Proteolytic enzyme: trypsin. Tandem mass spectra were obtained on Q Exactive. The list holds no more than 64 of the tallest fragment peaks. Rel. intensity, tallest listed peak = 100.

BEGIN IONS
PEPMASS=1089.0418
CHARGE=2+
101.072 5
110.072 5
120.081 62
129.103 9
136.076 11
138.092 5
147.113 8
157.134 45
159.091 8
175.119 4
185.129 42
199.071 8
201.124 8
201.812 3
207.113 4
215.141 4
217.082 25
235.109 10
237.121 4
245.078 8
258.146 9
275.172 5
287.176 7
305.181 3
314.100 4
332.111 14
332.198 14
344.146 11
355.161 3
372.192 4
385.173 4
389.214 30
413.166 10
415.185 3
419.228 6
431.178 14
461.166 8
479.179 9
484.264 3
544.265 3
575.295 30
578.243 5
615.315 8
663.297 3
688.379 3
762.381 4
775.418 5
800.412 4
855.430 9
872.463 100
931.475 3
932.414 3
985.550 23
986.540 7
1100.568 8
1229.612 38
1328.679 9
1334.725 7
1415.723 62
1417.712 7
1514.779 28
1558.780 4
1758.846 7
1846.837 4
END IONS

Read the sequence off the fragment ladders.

A precursor at m/z 1089.0418 with charge 2+ means a neutral mass of 2176.069 Da.

y series, read from the C-terminus, beginning at water plus a proton (19.018):
y1 147.113: +128.095 = K
y2 275.172: +128.059 = Q
y3 389.214: +114.042 = N
y4 575.295: +186.081 = W
y5 688.379: +113.084 = L/I
y6 775.418: +87.039 = S
y7 872.463: +97.045 = P
y8 985.550: +113.087 = L/I
y9 1100.568: +115.018 = D
y10 1229.612: +129.044 = E
y11 1328.679: +99.067 = V
y12 1415.723: +87.044 = S
y13 1514.779: +99.056 = V
y15 1758.846: +244.067 = a gap that may be D + E (this step gives no order)
From the end of the y ladder to the whole peptide (MH+): 418.23 = residues left unassigned

Stepping through the b ions from the N-terminus, beginning from a proton (1.007):
b2 185.129: +184.122 = a gap that may be A + L/I (this step gives no order)
b3 332.198: +147.069 = F
b4 419.228: +87.030 = S
b6 663.297: +244.069 = a gap that may be D + E, or M(+15.99) + P (this step gives no order)
b7 762.381: +99.084 = V

The steps fix [184.122 Da]FS[244.069 Da]VSVEDLPSLWNQK, where a mass stands for residues that they leave open. I and L are not distinguished.

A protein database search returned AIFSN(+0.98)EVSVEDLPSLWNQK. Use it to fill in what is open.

184.122 Da is AI, whose residues add up to 184.121.
244.069 Da is N(+0.98)E, whose residues add up to 244.070.
The peptide's calculated mass is 2176.069 Da.

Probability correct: 0.98
What each peak is: y7 (872.463), F immonium (120.081), y12 (1415.723), a2 (157.134), b2 (185.129), y10 (1229.612), y4 (575.295), y3 (389.214), y13 (1514.779), internal N(+0.98)E-28 (217.082), y8 (985.550), b3 (332.198), internal SN(+0.98)EV (431.178), internal SN(+0.98)E (332.111), internal N(+0.98)EV (344.146), internal FS (235.109), y2-17 (258.146), y1-18 (129.103), y7-17 (855.430), y11 (1328.679), internal FSN(+0.98)E (479.179), y1 (147.113), y9 (1100.568), internal SL (201.124), y10(2+) (615.315), internal N(+0.98)E (245.078), W immonium (159.091), y15 (1758.846), b4 (419.228), y2 (275.172), y6 (775.418), Q immonium (101.072), b7 (762.381), y3-17 (372.192), internal SN(+0.98)E-18 (314.100), internal FS-28 (207.113), y5 (688.379), b6 (663.297)